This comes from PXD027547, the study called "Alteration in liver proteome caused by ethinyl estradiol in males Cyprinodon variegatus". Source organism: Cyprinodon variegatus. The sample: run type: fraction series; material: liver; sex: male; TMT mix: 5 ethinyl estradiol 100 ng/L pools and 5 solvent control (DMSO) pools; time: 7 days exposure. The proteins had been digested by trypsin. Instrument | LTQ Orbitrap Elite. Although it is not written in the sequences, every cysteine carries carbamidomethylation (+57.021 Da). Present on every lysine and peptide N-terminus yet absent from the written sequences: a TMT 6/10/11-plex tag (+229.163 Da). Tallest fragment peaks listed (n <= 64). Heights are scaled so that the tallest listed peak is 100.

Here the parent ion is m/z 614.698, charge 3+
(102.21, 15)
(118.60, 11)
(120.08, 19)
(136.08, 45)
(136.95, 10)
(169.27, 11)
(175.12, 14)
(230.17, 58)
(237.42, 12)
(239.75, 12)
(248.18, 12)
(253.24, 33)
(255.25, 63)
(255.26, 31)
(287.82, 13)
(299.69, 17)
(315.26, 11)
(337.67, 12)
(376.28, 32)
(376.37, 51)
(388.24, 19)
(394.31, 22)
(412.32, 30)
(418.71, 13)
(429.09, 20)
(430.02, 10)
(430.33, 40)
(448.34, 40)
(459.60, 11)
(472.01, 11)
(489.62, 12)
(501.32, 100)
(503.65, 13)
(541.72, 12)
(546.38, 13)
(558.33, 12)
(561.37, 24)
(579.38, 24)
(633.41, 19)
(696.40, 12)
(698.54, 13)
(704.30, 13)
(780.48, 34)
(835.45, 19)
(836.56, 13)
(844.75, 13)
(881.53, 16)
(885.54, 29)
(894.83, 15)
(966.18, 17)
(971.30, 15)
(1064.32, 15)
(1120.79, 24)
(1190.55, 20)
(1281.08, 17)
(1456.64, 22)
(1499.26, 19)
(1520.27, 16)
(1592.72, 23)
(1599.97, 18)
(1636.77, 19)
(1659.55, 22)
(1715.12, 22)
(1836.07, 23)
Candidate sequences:
1. TGLPISTYFSAVK	near certain
Mods: only the fixed ones; Formula: C81[13C]8H142N16[15N]2O23; Calculated mass: 1841.0704 Da; Explained intensity: 25%; Cleavages seen: 6 of 12; Neutral mass: 1841.072 Da
Assignments: 120.08: imm(F); 136.08: imm(Y); 230.17: whole tag; 376.28: y1; 388.24: b2; 501.32: b3; 546.38: y3; 633.41: y4; 780.48: y5; 881.53: b7-H2O